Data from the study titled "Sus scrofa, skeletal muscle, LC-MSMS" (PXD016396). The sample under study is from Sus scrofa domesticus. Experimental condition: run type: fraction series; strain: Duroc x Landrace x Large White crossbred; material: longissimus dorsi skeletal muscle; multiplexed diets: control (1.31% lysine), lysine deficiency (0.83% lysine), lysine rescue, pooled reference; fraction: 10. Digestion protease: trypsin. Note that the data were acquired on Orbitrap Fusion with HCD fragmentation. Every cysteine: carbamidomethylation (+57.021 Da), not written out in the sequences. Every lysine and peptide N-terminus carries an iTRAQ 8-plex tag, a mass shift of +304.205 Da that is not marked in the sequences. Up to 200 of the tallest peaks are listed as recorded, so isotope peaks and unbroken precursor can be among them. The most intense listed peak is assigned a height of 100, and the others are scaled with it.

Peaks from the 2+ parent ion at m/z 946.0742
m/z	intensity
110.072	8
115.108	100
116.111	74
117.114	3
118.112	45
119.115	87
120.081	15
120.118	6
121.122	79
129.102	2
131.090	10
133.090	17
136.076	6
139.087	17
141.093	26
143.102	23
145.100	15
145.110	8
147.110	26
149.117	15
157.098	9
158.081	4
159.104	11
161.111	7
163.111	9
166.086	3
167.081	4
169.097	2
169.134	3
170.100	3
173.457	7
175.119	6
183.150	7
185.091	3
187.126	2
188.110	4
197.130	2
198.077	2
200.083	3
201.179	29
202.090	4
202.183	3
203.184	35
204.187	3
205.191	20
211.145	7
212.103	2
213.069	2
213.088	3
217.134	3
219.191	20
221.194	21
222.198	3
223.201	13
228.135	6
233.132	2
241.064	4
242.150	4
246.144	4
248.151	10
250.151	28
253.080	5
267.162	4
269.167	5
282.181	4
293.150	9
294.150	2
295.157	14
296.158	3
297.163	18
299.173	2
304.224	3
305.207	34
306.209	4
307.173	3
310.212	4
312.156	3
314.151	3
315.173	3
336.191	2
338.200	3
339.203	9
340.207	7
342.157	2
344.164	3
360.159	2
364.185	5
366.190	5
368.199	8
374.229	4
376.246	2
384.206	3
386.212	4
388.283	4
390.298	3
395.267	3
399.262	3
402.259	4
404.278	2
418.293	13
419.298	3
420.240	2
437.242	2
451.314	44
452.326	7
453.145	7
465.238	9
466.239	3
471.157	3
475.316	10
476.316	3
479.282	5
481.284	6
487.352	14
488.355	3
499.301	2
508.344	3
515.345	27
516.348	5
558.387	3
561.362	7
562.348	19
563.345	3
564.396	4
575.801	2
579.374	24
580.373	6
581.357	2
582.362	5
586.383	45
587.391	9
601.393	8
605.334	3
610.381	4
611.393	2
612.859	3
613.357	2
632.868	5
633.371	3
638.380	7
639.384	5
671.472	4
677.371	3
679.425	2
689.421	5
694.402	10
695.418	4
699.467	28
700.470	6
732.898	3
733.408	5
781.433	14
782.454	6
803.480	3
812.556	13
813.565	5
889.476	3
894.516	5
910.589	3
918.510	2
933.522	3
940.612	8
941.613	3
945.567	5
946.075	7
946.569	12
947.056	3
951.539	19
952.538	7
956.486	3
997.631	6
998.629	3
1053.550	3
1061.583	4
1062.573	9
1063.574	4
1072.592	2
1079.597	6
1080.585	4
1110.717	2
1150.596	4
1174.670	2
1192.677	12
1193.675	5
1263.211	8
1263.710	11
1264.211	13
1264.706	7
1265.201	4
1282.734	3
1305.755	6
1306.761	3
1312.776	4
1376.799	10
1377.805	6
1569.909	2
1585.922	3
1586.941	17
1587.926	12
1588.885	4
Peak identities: reporter ion = 115.108; reporter ion = 116.111; reporter ion = 117.114; reporter ion = 118.112; reporter ion = 119.115; reporter ion = 120.118; reporter ion = 121.122; internal LQG = 299.173; b1 = 402.259; y1 = 451.314; a2 = 487.352; a2 M+1 = 488.355; b2 = 515.345; b2 M+1 = 516.348; a3 = 558.387; y2-H2O = 561.362; y2-NH3 = 562.348; y2 = 579.374; y2 M+1 = 580.373; b3 = 586.383; b3 M+1 = 587.391; a4 = 671.472; y3-NH3 = 677.371; y3 = 694.402; b4 = 699.467; b4 M+1 = 700.470; y4 = 781.433; b5 = 812.556; b5 M+1 = 813.565; y5 = 894.516; y6-H2O = 933.522; b6 = 940.612; b6 M+1 = 941.613; precursor++ = 946.075; precursor++ M+1 = 946.569; y6 = 951.539; y6 M+1 = 952.538; b7 = 997.631; b7 M+1 = 998.629; y7-H2O = 1061.583; y7-NH3 = 1062.573; y7-NH3 M+1 = 1063.574; y7 = 1079.597; b8 = 1110.717; y8-H2O = 1174.670; y8 = 1192.677; y8 M+1 = 1193.675; y9 = 1305.755; y9 M+1 = 1306.761; b10 = 1312.776; y10 = 1376.799; y10 M+1 = 1377.805
Leading candidate: PIAILQGLSDQK, 0.99
Modified residues: only the fixed ones; Molecular formula: C71[13C]14H147N21[15N]2O24; Monoisotopic mass: 1890.1400 Da; Error: -3.2 ppm; Cleavages seen: 11 of 11; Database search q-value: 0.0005; Residues whose order the peaks leave open: none